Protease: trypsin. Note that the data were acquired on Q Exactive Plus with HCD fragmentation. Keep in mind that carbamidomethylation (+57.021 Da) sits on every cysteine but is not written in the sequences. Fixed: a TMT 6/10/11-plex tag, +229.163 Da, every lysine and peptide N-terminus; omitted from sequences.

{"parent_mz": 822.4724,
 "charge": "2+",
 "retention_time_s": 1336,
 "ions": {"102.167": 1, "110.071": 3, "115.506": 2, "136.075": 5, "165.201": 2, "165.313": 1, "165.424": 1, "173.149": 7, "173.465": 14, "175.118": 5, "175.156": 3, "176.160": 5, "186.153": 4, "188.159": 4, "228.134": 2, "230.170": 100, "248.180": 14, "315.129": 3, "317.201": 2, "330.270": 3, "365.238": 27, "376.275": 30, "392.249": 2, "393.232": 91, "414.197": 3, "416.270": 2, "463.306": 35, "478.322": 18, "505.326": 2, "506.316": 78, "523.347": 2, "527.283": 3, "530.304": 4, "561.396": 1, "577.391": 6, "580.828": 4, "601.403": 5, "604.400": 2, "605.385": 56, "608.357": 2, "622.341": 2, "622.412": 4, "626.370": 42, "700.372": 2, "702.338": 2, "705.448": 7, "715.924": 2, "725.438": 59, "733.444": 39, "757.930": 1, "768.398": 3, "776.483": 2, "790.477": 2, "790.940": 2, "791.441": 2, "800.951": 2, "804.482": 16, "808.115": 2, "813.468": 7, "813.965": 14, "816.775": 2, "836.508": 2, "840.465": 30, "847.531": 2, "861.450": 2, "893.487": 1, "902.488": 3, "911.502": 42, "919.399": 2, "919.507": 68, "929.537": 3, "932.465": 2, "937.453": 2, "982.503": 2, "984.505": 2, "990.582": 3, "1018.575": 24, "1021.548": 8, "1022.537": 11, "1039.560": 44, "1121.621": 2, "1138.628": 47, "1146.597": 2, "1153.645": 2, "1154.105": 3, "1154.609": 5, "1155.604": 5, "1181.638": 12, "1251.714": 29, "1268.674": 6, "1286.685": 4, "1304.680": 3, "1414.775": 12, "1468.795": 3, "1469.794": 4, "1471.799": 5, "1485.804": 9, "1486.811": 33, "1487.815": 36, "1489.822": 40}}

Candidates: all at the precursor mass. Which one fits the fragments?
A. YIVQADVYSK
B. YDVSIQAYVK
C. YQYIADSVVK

Chosen: A (YIVQADVYSK).

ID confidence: confident
What each peak is: 136.075 [imm Y] | 228.134 [internal VQ] | 230.170 [intact tag] | 315.129 [internal QAD] | 365.238 [a1] | 376.275 [y1] | 393.232 [b1] | 414.197 [internal VQAD] | 463.306 [y2] | 478.322 [a2] | 506.316 [b2] | 577.391 [a3] | 605.385 [b3] | 608.357 [y3-H2O] | 626.370 [y3] | 705.448 [a4] | 725.438 [y4] | 733.444 [b4] | 776.483 [a5] | 804.482 [b5] | 813.468 [precursor-H2O++] | 813.965 [precursor-NH3++] | 840.465 [y5] | 893.487 [y6-H2O] | 902.488 [b6-NH3] | 911.502 [y6] | 919.507 [b6] | 990.582 [a7] | 1018.575 [b7] | 1021.548 [y7-H2O] | 1022.537 [y7-NH3] | 1039.560 [y7] | 1138.628 [y8] | 1153.645 [a8] | 1181.638 [b8] | 1251.714 [y9] | 1268.674 [b9]